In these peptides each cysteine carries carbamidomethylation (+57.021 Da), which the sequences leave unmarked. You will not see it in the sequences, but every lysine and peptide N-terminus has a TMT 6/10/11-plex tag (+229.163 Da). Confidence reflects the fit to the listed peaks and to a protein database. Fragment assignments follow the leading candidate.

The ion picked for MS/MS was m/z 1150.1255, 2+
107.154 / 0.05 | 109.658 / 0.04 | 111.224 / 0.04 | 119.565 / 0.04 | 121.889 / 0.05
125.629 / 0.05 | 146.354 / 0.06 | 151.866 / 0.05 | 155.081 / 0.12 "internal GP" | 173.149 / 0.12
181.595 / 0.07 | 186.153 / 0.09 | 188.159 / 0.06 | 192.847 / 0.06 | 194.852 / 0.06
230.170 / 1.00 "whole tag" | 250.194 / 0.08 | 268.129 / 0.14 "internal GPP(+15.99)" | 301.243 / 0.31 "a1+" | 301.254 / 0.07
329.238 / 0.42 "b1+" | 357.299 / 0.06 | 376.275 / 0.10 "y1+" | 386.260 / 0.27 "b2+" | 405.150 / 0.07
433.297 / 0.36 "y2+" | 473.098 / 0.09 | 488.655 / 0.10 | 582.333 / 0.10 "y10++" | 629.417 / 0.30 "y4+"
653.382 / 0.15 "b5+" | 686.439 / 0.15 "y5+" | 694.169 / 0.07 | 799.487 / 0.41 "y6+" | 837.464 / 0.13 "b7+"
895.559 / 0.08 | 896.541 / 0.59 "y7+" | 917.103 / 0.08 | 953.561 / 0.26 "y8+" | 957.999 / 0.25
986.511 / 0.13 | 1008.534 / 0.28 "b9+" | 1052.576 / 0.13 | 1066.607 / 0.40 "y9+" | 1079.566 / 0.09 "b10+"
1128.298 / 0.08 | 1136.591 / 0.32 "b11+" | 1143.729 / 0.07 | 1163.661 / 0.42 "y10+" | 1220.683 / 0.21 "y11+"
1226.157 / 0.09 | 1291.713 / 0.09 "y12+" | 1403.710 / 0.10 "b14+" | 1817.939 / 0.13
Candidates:
1) VGPP(+15.99)GPSGNAGPP(+15.99)GPP(+15.99)GPVGK [70%]
Neutral mass: 2298.236 Da

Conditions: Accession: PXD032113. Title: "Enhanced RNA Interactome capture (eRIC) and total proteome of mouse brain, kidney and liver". The specimen is from Mus musculus. Recorded for this sample: strain: C57BL/6J; genotype: wild type. Proteins were proteolysed with trypsin. The mass spectrometer was Orbitrap Fusion Lumos.